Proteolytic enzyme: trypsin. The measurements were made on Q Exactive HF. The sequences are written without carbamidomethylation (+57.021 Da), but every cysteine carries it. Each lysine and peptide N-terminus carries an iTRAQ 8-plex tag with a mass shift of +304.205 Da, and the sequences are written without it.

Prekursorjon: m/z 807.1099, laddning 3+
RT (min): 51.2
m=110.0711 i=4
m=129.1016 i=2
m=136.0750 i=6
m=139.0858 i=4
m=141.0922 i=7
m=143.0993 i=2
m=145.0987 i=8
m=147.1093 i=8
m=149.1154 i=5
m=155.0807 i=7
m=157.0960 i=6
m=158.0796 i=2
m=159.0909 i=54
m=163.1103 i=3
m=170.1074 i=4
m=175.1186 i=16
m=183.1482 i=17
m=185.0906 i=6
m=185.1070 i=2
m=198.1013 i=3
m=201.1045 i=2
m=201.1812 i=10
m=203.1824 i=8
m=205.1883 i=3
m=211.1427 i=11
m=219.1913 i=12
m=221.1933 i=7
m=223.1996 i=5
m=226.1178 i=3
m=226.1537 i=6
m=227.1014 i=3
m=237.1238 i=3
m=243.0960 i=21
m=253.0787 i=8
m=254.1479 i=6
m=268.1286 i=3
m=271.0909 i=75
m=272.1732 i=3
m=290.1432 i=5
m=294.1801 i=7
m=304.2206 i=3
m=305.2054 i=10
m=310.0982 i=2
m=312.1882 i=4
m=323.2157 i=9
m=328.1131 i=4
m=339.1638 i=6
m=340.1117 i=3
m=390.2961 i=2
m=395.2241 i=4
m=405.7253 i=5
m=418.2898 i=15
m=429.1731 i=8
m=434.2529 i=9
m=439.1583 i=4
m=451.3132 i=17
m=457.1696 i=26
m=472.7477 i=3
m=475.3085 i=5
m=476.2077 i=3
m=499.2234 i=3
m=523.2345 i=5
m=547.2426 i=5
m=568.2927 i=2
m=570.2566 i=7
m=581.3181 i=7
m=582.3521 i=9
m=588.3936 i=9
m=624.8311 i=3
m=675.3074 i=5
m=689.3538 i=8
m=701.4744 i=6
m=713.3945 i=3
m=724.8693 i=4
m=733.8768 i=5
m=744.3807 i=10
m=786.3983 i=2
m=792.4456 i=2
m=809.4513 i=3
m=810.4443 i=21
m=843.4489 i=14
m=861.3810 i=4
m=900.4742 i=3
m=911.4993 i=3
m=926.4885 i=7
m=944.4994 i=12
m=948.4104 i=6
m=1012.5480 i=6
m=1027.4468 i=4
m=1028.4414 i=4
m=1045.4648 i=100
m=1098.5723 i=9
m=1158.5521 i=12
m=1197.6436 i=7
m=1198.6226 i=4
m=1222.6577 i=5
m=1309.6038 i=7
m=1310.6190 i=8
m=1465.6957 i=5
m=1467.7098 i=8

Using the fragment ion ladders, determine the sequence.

A neutral mass of 2418.308 Da follows from the precursor at m/z 807.1099 with charge 3+.

From a start of water plus a proton (19.018), the y ions read from the C-terminal end:
y1 451.3132: +432.2954 = K(+304.21)
y2 582.3521: +131.0389 = M
y3 713.3945: +131.0424 = M
y4 810.4443: +97.0498 = P
y5 911.4993: +101.0550 = T
y6 1012.5480: +101.0487 = T
Difference between MH+ and the last y ion: 1406.77 = a gap (residues unknown)

Take a proton (1.007) as the start and read the b series from the N-terminus:
b1 434.2529: +433.2456 = E with the terminal +304.21
b2 581.3181: +147.0652 = F
b3 744.3807: +163.0626 = Y
b4 843.4489: +99.0682 = V
b5 944.4994: +101.0505 = T
b7 1098.5723: +154.0729 = a gap consistent with G + P
b8 1197.6436: +99.0713 = V

Given the precursor mass, the b ion at 1197.6436 and the y ion at 1012.5480 break bonds that are 210.13 apart: a gap consistent with L/I + P

Sequence with mass gaps: EFYVT(154.0729 Da)V(210.13 Da)TTPMMK.

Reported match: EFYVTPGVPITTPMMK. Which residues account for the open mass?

The gap of 154.0729 is PG, calculated 154.074.
The gap of 210.13 is PI, calculated 210.137.
Calculated mass 2418.315 Da; observed 2418.308 Da.

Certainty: 99%
Matched peaks:
136.08: imm(Y)
405.73: y_4++
434.25: b_1+
451.31: y_1+
581.32: b_2+
582.35: y_2+
713.39: y_3+
744.38: b_3+
810.44: y_4+
843.45: b_4+
911.50: y_5+
926.49: b_5-H2O+
944.50: b_5+
1012.55: y_6+
1098.57: b_7+
1197.64: b_8+
1222.66: y_8+